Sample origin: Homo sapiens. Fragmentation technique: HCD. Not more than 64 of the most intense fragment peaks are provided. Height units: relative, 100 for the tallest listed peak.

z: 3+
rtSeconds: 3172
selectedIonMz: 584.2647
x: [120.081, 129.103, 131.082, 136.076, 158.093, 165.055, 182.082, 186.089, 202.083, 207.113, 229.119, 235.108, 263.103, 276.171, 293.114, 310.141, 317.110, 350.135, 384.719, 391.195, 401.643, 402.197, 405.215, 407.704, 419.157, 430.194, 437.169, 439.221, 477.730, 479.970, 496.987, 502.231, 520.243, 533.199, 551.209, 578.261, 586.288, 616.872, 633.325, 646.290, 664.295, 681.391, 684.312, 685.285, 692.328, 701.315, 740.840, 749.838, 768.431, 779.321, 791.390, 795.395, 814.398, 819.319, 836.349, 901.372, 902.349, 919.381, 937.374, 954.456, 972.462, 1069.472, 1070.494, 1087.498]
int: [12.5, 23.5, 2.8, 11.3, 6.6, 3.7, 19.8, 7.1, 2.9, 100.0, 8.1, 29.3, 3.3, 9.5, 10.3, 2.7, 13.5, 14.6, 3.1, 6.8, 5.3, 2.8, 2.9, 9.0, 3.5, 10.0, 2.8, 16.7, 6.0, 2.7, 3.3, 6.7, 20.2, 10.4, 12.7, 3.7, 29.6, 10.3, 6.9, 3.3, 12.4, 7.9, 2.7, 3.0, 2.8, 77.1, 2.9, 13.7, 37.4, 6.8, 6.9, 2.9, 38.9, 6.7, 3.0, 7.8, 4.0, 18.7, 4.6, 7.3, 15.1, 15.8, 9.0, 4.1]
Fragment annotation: 182.082 = y1 +Y, 439.221 = y3 +KE, 586.288 = y4 +F, 701.315 = y5 +D, 814.398 = y6 +L, 407.704 = y6++, 972.462 = y8 +GT, 1087.498 = y9 +D, 235.108 = b2 +SF, 350.135 = b3 +D, 437.169 = b4 +S, 551.209 = b5 +N, 664.295 = b6 +L, 779.321 = b7 +D, 836.349 = b8 +G, 293.114 = y2-H2O, 954.456 = y8-H2O, 477.730 = y8-H2O++, 1069.472 = y9-H2O, 692.328 = y12-H2O++, 749.838 = y13-H2O++, 419.157 = b4-H2O, 533.199 = b5-H2O, 646.290 = b6-H2O, 819.319 = b8-NH3, 919.381 = b9-H2O, 207.113 = a2, 578.261 = p-H2O+++, 202.083 = int SN, 229.119 = int LD, 263.103 = int FD, 276.171 = int FK, 317.110 = int DSN, 391.195 = int DFK, 405.215 = int FKE, 430.194 = int DSNL, 520.243 = int DFKE, 120.081 = immonium F, 136.076 = immonium Y
Putative peptide: SFDSNLDGTLDFKEY 0.99
Modifications: none
Molecular formula: C78H111N17O29
Theoretical neutral mass: 1749.7734 Da
Precursor error: -0.6 ppm
Bond coverage: 12 of 14
Order not shown by the fragments: S1-F2, K13-E14